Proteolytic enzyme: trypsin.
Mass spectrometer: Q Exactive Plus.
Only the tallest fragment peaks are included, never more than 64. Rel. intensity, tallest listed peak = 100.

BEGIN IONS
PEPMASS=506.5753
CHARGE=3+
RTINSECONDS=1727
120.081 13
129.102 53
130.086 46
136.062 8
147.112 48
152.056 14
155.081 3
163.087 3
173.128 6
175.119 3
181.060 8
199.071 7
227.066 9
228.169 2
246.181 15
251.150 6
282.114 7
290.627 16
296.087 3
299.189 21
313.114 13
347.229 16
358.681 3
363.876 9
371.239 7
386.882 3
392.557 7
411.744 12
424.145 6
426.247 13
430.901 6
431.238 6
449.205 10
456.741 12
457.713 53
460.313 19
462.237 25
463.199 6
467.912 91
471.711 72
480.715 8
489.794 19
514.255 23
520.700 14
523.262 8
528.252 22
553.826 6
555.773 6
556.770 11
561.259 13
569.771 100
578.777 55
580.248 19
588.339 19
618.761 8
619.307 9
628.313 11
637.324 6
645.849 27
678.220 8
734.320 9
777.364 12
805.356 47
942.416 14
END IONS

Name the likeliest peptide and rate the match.
EDS[Phospho]QRPGAHLTVK
Match confidence: near certain
Alternative assignments: -

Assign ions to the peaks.
129.10 (y1-H2O) | 130.09 (y1-NH3) | 147.11 (y1) | 227.07 (b2-H2O) | 228.17 (y2-H2O) | 246.18 (y2) | 299.19 (y5(2+)) | 347.23 (y3) | 411.74 (y8(2+)) | 460.31 (y4) | 480.72 (b9-H3PO4(2+)) | 489.79 (y9(2+)) | 520.70 (b9-H2O(2+)) | 553.83 (y10(2+)) | 588.34 (y11-H3PO4(2+)) | 628.31 (y11-H2O(2+)) | 637.32 (y11(2+)) | 645.85 (y12-H3PO4(2+)) | 678.22 (b5-H2O)

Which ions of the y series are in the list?
y1, y2, y3, y4, y5, y8, y9, y10 and y11.